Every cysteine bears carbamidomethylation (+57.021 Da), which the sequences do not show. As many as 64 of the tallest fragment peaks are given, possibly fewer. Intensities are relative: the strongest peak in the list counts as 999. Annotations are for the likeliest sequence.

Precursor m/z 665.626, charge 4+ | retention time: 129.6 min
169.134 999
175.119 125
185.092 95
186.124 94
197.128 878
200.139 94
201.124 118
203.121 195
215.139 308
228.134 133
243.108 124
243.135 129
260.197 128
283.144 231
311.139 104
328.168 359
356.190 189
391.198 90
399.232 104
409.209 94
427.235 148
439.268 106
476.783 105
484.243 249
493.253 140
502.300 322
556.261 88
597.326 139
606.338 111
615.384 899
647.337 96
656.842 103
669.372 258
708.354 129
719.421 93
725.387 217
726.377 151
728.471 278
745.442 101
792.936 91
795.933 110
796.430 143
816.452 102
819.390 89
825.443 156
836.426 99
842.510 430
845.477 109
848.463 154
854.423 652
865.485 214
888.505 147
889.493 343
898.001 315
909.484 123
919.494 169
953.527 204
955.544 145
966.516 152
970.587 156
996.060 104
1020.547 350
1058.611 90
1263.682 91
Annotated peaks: 169.134 (a2), 186.124 (int GK), 197.128 (b2), 200.139 (int VQ-CO), 228.134 (int VQ), 243.108 (int QN), 243.135 (y4-NH3 2+), 260.197 (y2), 328.168 (b3), 356.190 (int QNI), 427.235 (b4), 502.300 (y4), 597.326 (int PLKEE), 615.384 (y5), 669.372 (b7), 728.471 (y6), 792.936 (y13 2+), 795.933 (b15 2+), 796.430 (b15 2+ iso1), 842.510 (y7), 845.477 (b16 2+), 848.463 (b9-NH3), 865.485 (b9), 889.493 (y15-NH3 2+), 898.001 (y15 2+), 909.484 (b17 2+), 953.527 (y8-NH3), 966.516 (b18 2+), 996.060 (y17 2+), 1058.611 (b11-NH3)
Candidates:
1. PVMVGGKPVPLKEEEVQNILNQIK (confidence 99%)
Formula: C119H203N31O35S; Calculated monoisotopic mass: 2658.4779 Da; Intensity explained: 59%; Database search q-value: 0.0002; Protein's organism: Aquifex aeolicus; Observed mass: 2658.475 Da; Order not fixed by the main ion series: P1-V2, G5-K7, P8-V9, P10-L11, K12-E15, N21-Q22, I23-K24

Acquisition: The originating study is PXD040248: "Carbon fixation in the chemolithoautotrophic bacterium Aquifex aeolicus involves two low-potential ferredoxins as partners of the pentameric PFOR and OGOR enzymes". The sample comes from Aquifex aeolicus. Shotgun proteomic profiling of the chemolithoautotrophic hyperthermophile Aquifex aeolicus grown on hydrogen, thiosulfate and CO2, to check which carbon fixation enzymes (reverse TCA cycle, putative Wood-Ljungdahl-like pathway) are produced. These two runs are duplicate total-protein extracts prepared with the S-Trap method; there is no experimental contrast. Conditions of this sample: strain: VF5; material: cells; medium: SME mineral medium with thiosulfate under H2/CO2; time: late exponential phase; extract: total protein extract (5% SDS), S-Trap digestion. Digestion protease: trypsin. The mass spectrometer used was Q Exactive, with HCD as the fragmentation method.